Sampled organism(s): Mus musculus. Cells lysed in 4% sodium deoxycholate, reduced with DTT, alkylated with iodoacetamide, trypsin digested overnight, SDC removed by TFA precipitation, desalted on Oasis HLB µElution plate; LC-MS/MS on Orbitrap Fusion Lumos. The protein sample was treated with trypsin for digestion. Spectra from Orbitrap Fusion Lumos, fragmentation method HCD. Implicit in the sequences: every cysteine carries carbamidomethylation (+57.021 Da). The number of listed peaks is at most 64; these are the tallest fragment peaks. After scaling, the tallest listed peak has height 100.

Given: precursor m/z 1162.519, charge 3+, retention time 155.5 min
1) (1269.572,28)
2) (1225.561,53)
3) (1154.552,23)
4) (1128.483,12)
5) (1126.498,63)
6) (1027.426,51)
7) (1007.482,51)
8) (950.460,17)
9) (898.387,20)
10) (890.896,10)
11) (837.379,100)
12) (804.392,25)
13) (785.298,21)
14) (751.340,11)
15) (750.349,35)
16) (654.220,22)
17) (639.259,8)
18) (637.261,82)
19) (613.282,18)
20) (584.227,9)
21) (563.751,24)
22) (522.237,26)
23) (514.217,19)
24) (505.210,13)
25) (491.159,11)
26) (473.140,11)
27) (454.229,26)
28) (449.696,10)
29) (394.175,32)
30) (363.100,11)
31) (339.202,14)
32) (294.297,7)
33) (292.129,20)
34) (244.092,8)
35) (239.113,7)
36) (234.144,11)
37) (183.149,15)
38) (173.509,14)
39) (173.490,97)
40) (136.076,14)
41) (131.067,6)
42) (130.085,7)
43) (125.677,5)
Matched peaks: [(234.144, "y2+"), (394.175, "y3+"), (522.237, "y4+"), (637.261, "y5+"), (750.349, "y6+"), (837.379, "y7+"), (950.460, "y8+"), (1007.482, "y9+"), (1154.552, "y10+"), (1269.572, "y11+"), (804.392, "y14++"), (239.113, "b2+"), (584.227, "b5+"), (785.298, "b8+"), (898.387, "b9+"), (449.696, "b9++"), (1027.426, "b10+"), (514.217, "b10++"), (1126.498, "b11+"), (563.751, "b11++"), (1225.561, "b12+"), (613.282, "b12++"), (130.085, "y1-NH3+"), (505.210, "y4-NH3+"), (654.220, "b6-NH3+"), (244.092, "int. QD"), (292.129, "int. YQ"), (339.202, "int. PLQ"), (363.100, "int. SCD"), (454.229, "int. DPLQ"), (491.159, "int. QSCD"), (136.076, "imm. Y")]
Interpretation: HTACNSGGLEVVYQSCDPLQDFGLSIDQCSK
Match confidence: firm
Mods: only the fixed ones
Elemental formula: C145H225N41O53S3
Monoisotopic mass: 3484.5334 Da
Protein match: Lymphocyte antigen 86 (Ly86, O88188)
Residues: 30-60
Taxon: Mus musculus
Observed mass: 3484.535 Da
Residues the ladder does not order: H1-T2, A3-N5, S6-G8, Y13-D17, P18-Q20, S30-K31